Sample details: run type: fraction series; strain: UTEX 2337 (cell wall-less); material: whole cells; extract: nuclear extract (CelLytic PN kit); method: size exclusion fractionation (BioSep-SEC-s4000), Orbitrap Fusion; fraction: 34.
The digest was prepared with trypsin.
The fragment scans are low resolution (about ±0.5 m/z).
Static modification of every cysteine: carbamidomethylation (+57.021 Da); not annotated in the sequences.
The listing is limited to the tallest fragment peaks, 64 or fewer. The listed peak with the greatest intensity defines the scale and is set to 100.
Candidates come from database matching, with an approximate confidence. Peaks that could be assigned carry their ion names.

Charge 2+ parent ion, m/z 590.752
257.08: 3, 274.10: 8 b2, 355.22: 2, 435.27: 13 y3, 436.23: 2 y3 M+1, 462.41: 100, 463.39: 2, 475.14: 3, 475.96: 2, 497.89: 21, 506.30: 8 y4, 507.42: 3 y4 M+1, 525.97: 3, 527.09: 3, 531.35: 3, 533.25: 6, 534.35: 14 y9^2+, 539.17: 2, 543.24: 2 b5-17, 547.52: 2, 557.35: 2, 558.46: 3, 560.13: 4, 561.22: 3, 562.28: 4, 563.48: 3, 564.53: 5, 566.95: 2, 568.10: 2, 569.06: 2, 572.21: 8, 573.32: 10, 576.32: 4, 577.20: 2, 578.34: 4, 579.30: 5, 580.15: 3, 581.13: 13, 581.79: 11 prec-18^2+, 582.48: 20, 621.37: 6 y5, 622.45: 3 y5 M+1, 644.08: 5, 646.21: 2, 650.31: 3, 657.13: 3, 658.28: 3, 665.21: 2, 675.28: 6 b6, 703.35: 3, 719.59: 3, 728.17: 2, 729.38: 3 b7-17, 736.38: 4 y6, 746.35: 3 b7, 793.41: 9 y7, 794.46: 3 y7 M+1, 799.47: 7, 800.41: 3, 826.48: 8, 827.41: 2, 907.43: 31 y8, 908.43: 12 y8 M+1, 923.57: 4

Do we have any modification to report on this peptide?
No, there is none to report.

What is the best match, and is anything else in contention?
{"LCNGDDAPYR": "99%"}

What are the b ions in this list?
b2, b6 and b7.

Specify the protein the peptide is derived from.
TRAM domain-containing protein (CHLRE_12g501100v5, A0A2K3D379), residues 686 to 695.

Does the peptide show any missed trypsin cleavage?
None.